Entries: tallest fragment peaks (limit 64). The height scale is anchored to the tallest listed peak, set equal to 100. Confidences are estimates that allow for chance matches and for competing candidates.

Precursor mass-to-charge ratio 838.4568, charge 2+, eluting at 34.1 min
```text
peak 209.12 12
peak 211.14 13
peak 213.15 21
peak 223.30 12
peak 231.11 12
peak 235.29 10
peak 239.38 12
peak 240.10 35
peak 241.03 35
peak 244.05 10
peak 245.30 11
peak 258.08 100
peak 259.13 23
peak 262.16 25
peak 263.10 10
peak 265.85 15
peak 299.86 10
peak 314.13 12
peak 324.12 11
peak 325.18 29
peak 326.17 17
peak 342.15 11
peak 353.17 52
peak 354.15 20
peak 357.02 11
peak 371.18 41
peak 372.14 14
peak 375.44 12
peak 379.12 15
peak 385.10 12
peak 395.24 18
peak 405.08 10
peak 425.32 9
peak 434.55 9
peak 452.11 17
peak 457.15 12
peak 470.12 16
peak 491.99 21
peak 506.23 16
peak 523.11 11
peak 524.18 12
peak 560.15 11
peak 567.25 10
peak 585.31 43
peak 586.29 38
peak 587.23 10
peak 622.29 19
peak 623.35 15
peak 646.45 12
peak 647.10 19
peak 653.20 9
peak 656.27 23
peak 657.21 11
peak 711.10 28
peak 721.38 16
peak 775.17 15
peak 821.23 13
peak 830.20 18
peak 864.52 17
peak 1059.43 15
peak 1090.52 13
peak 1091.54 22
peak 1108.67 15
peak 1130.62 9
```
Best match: EQIVVQDAHAPIIDK, probability 0.99
Modifications: none
Calculated monoisotopic mass: 1674.8941 Da
Mass error: +3.0 ppm
Bonds covered: 7 of 14
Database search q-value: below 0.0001
Fragment assignments: y2 = 262.16 | y5 = 585.31 | y6 = 656.27 | y8 = 864.52 | b2 = 258.08 | b3 = 371.18 | b4 = 470.12 | b10 = 1091.54 | y10-NH3 = 1090.52 | b2-H2O = 240.10 | b2-NH3 = 241.03 | b3-H2O = 353.17 | b3 13C = 372.14 | y6 13C = 657.21

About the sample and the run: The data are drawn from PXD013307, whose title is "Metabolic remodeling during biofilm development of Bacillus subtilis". The sample comes from Bacillus subtilis subsp. subtilis NCIB 3610 = ATCC 6051 = DSM 10. Recorded for this sample: strain: NCIB 3610; material: pellicle biofilm cells; time: 28 h. The sample was digested using trypsin. MS/MS fragmentation: HCD. The fragment scans are low resolution (about ±0.5 m/z).